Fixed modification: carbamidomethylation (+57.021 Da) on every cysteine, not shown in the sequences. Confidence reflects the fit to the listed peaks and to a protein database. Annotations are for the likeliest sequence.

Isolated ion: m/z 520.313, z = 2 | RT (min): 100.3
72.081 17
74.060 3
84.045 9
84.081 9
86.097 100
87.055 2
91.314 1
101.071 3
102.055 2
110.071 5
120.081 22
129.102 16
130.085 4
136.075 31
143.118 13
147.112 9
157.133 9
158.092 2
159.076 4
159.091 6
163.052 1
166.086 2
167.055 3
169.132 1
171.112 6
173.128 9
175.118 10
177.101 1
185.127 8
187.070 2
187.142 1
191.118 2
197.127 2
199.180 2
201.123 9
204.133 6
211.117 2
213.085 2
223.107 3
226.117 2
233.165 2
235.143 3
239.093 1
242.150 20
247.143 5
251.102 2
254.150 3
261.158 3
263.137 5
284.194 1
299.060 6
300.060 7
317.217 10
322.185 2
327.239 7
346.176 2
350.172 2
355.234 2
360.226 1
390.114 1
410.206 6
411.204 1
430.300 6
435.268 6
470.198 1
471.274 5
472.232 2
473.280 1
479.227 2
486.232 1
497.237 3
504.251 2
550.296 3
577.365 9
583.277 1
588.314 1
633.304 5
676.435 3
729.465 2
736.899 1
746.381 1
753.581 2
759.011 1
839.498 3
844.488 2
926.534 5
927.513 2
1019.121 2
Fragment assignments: y1 at 147.112 | y2 at 204.133 | y3 at 317.217 | y4 at 430.300 | y5 at 577.365 | y6 at 676.435 | y7 at 839.498 | y8 at 926.534 | b2 at 201.123 | y1-H2O at 129.102 | y1-NH3 at 130.085 | b3-H2O at 346.176 | a2 at 173.128 | internal IG-CO at 143.118 | internal IG at 171.112 | internal SY-CO at 223.107 | internal FI-CO at 233.165 | internal YV-CO at 235.143 | internal VF at 247.143 | internal SY at 251.102 | internal FI at 261.158 | internal YV at 263.137 | internal IIG at 284.194 | internal SYV at 350.172 | internal VFI at 360.226 | internal YVF at 410.206 | internal SYVF at 497.237 | V immonium at 72.081 | K-NH3 immonium at 84.081 | L/I immonium at 86.097 | F immonium at 120.081 | Y immonium at 136.075
Best match: LSYVFIIGK (prob. 99%)
Mods: none; Formula: C52H82N10O12; Matched intensity: 64%; Bonds covered: 8 of 8; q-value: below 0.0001

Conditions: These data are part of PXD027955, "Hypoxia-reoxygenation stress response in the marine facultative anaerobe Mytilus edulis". Sample source (organism): Mytilus edulis. Digest: trypsin. Spectrometer: Q Exactive.